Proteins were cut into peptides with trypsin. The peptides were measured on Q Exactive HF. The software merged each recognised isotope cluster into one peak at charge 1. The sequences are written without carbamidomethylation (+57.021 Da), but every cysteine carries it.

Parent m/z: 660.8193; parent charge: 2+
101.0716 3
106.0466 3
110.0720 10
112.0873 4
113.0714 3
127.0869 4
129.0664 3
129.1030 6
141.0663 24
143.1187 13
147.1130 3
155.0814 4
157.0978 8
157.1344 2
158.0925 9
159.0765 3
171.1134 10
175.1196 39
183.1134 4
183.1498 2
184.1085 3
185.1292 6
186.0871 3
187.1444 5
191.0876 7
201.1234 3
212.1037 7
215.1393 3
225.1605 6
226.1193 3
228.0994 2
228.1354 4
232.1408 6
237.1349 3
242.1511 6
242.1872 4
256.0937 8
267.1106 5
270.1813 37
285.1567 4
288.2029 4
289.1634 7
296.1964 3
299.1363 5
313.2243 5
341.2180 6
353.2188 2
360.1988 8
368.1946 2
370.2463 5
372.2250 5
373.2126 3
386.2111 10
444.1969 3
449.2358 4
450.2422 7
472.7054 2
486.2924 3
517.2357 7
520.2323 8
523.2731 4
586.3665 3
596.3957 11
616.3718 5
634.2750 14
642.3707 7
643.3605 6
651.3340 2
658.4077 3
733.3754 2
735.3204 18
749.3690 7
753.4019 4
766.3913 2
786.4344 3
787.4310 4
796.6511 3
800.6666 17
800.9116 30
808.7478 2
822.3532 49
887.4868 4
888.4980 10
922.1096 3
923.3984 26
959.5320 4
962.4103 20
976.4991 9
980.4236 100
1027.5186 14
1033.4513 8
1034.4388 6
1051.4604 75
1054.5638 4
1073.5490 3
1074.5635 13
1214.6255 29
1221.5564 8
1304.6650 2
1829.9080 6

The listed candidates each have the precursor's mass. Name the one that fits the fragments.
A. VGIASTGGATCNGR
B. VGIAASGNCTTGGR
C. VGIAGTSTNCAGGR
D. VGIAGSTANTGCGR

Option C: VGIAGTSTNCAGGR. Matched b and y ions per candidate: 9 for A, 10 for B, 15 for C and 10 for D.

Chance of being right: 0.99
Labelled peaks: 980.4236 = y10+, 1051.4604 = y11+, 822.3532 = y8+, 175.1196 = y1+, 270.1813 = b3+, 923.3984 = y9+, 141.0663 = int GT-H2O, 962.4103 = y10-H2O+, 735.3204 = y7+, 634.2750 = y6+, 143.1187 = int GI-CO, 171.1134 = int GI, 158.0925 = y1-NH3+, 157.0978 = b2+, 1033.4513 = y11-H2O+, 1221.5564 = y13+, 360.1988 = y4+, 520.2323 = y5+, 289.1634 = y3+, 517.2357 = y11-H2O++, 242.1511 = int GIA, 129.1030 = a2+, 1034.4388 = y11-NH3+, 341.2180 = b4+, 185.1292 = int IA, 232.1408 = y2+, 313.2243 = a4+, 112.0873 = imm. R-NH3, 242.1872 = a3+, 101.0716 = int AG-CO, 186.0871 = int AGG, 159.0765 = int GT, 129.0664 = int AG, 157.1344 = int IA-CO